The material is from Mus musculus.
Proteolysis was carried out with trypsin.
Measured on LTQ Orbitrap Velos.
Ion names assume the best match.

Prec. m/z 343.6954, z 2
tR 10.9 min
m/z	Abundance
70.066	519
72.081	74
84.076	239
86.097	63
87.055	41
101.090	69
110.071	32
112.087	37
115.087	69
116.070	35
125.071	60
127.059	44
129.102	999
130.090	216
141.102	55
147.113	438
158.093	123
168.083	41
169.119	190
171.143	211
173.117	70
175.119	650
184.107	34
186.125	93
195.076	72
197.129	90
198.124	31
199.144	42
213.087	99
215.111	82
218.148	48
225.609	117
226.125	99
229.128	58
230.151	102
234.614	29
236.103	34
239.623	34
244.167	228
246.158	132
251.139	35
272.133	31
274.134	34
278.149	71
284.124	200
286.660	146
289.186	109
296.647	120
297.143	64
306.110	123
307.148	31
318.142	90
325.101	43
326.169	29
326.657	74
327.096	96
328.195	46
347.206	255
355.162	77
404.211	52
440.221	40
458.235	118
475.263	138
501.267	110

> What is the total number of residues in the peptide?
It contains 7 residues.

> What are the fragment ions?
129.102  y1-H2O
70.066  P immonium
147.113  y1
501.267  y5
289.186  y3
186.125  b2
404.211  y4
218.148  y2
251.139  y5^2

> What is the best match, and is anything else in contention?
GKPDAAK (98%)

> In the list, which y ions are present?
y1, y2, y3, y4 and y5.